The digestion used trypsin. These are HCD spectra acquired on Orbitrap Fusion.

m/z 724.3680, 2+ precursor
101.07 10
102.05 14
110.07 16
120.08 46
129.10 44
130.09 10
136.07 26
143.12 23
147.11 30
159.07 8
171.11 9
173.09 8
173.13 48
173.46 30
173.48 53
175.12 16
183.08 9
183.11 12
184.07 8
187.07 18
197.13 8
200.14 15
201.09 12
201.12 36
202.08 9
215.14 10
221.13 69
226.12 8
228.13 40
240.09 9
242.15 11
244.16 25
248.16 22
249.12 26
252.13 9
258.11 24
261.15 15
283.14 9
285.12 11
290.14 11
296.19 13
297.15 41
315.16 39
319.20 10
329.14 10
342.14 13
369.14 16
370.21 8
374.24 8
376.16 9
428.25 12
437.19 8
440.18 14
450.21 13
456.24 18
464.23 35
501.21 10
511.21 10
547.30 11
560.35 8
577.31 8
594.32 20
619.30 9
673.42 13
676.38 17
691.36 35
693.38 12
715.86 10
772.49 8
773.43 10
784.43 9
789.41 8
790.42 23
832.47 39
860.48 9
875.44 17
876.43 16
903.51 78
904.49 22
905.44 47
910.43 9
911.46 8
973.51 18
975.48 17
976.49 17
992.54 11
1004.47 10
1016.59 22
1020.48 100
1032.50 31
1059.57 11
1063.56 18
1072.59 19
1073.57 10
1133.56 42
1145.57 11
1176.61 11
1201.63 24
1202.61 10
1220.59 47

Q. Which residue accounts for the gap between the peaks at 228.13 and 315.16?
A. The difference is 87.03, which corresponds to serine (S), residue mass 87.03.

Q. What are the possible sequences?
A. GGLSLDDVNLSETK, firm

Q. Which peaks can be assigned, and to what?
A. 147.11 y1 | 248.16 y2 | 464.23 y4 | 577.31 y5 | 691.36 y6 | 790.42 y7 | 905.44 y8 | 1020.48 y9 | 1133.56 y10 | 1220.59 y11 | 228.13 b3 | 315.16 b4 | 129.10 y1-H2O | 130.09 y1-NH3 | 297.15 b4-H2O | 200.14 a3 | 329.14 internal-DVN | 102.05 imm E
Another precursor seems to contribute: GTNC[Carbamidomethyl]IAGVLIDSTK [z=2] - 159.07 b2 | 450.21 y4 | 676.38 y6 | 832.47 y8 | 903.51 y9 | 1016.59 y10